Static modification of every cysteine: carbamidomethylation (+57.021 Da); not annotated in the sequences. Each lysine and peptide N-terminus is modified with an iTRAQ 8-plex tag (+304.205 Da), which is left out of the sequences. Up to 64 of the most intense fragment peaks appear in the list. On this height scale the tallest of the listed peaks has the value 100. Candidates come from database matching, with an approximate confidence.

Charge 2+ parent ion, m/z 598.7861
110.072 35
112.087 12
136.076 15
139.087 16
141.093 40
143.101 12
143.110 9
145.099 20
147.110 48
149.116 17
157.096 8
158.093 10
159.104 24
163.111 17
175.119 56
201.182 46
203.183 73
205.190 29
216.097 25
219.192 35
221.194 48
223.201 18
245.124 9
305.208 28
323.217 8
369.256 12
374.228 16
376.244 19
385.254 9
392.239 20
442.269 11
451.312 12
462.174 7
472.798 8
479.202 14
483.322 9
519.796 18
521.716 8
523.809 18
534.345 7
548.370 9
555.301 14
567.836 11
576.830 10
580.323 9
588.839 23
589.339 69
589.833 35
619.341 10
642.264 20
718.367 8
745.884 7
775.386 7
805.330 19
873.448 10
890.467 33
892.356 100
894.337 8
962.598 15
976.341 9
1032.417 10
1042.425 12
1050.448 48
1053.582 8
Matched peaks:
112.087  imm. R-17
136.076  imm. Y
158.093  y1-17
175.119  y1
245.124  y2-17
392.239  b1
462.174  y4-17
479.202  y4
555.301  b2
642.264  y5
718.367  b3
775.386  b4
805.330  y6
Possible peptides:
- SYYGCSR, 65%
- anything else, 35%

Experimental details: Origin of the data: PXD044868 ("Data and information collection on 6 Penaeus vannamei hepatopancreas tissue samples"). Taxon: Penaeus vannamei. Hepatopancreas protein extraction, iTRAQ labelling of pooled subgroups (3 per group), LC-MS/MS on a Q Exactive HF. The sample: material: hepatopancreas; treatment: white spot syndrome virus infection; time: 12 h post infection. Enzymatic digestion was performed using trypsin. Acquired on Q Exactive HF.